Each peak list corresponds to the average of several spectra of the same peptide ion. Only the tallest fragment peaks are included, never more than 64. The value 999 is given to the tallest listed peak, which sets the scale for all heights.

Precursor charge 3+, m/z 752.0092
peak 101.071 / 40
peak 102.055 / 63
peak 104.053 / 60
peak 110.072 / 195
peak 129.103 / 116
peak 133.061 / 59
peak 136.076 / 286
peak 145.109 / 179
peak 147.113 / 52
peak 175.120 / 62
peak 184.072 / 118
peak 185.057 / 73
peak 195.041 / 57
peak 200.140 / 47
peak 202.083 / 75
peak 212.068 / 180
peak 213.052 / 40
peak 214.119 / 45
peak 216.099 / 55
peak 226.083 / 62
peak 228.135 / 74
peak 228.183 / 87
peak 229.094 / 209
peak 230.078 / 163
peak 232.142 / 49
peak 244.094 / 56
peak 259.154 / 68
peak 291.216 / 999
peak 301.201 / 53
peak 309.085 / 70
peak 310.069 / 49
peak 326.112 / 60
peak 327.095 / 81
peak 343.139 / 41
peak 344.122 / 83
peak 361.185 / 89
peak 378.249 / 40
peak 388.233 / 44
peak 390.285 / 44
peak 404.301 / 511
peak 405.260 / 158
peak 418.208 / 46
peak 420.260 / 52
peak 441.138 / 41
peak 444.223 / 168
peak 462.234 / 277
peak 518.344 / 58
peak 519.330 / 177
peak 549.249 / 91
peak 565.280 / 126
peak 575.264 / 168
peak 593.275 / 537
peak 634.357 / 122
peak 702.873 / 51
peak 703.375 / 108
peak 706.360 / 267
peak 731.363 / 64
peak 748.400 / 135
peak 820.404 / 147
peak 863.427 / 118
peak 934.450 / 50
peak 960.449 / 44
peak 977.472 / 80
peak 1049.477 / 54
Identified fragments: 291.22 is y1, 404.30 is y2, 519.33 is y3, 634.36 is y4, 748.40 is y5, 863.43 is y6, 977.47 is y7, 232.14 is b1, 361.19 is b2, 462.23 is b3, 593.28 is b4, 706.36 is b5, 820.40 is b6, 934.45 is b7, 1049.48 is b8, 960.45 is y7-NH3, 444.22 is b3-H2O, 575.26 is b4-H2O, 565.28 is a4, 200.14 is internal-IN-CO, 202.08 is internal-ND-CO, 228.14 is internal-IN, 229.09 is internal-NN, 230.08 is internal-ND, 343.14 is internal-NNN, 344.12 is internal-NND, 102.06 is immonium E, 104.05 is immonium M, 145.11 is cleaved tag
Proposed sequence: (itraq4)-SETMINNDNNNDNDDIK(itraq4) [almost certain]
Modifications: an iTRAQ 4-plex tag on the N-terminus and an iTRAQ 4-plex tag on K17
Chemical formula: C83[13C]6H144N26[15N]2O38S
Matched intensity: 65%
Backbone bonds with an ion: 15 of 16
Stretches of unproven order: none

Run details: Sample organism: Plasmodium falciparum. For these spectra the fragmentation method was HCD.